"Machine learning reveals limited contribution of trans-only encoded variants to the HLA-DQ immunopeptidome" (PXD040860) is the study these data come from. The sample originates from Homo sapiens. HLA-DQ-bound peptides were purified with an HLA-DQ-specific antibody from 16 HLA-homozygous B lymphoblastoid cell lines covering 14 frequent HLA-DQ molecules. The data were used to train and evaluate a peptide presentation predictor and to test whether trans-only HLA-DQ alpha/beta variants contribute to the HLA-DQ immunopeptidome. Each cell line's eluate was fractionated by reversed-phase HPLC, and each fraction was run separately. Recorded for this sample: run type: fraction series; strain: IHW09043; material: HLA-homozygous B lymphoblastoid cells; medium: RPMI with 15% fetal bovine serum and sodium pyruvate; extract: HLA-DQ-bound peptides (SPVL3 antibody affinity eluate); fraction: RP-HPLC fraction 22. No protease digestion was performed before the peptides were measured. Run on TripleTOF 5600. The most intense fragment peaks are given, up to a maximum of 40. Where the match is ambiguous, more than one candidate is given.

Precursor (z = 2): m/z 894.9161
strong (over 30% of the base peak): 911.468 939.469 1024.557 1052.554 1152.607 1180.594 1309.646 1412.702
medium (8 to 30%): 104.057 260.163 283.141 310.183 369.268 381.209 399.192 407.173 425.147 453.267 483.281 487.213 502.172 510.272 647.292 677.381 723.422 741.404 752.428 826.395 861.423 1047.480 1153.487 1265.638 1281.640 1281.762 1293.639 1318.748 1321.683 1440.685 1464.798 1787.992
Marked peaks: 1309.646 b12 | 1052.554 b10 | 1180.594 b11 | 1152.607 a11 | 911.468 a9 | 939.469 b9 | 1440.685 b13
What it could be:
1) [Gln->pyro-Glu]-QTESPSRGLIQEMSGDA (probable)
Calculated monoisotopic mass: 1787.7996 Da
Mass error: +10.1 ppm
Share of listed intensity explained: 40%
Bond coverage: 5 of 16
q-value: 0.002
Protein: Semaphorin-4D (SEMA4D, Q92854)
Location: 534-550
Precursor neutral mass: 1787.818 Da
Stretches of unproven order: Q1-L9, S14-A17